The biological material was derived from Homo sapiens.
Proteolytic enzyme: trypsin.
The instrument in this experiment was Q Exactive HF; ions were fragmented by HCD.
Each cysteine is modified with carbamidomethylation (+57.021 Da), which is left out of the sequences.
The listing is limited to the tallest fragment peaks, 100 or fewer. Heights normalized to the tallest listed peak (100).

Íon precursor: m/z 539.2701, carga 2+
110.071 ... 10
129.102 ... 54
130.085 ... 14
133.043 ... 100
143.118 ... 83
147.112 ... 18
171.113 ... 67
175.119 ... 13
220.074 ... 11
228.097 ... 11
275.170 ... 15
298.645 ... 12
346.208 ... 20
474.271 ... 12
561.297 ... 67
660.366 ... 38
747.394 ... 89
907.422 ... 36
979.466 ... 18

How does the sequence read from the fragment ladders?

With a charge of 2+, the precursor at m/z 539.2701 amounts to 1076.526 Da as a neutral molecule.

We read the y series from the C-terminus, starting from water plus a proton (19.018):
y1 147.112: +128.094 = K
y2 275.170: +128.058 = Q
y3 346.208: +71.038 = A
y4 474.271: +128.063 = Q
y5 561.297: +87.026 = S
y6 660.366: +99.069 = V
y7 747.394: +87.028 = S
y8 907.422: +160.028 = C(+57.02)
Final y -> MH+: 170.11 = a gap (could be A + V, or G + L/I, in either order)

These steps get as far as [gap 170.11]CSVSQAQK, leaving the gaps open.

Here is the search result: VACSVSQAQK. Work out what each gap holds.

- VA: calculated 170.106, observed 170.11
The whole peptide comes to 1076.528 Da, against 1076.526 measured.

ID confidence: 99%
Assigned peaks: 133.04 imm(C(cam)), 747.39 y7, 143.12 a2, 561.30 y5, 171.11 b2, 129.10 y1-H2O, 660.37 y6, 907.42 y8, 346.21 y3, 147.11 y1, 275.17 y2, 130.09 y1-NH3, 474.27 y4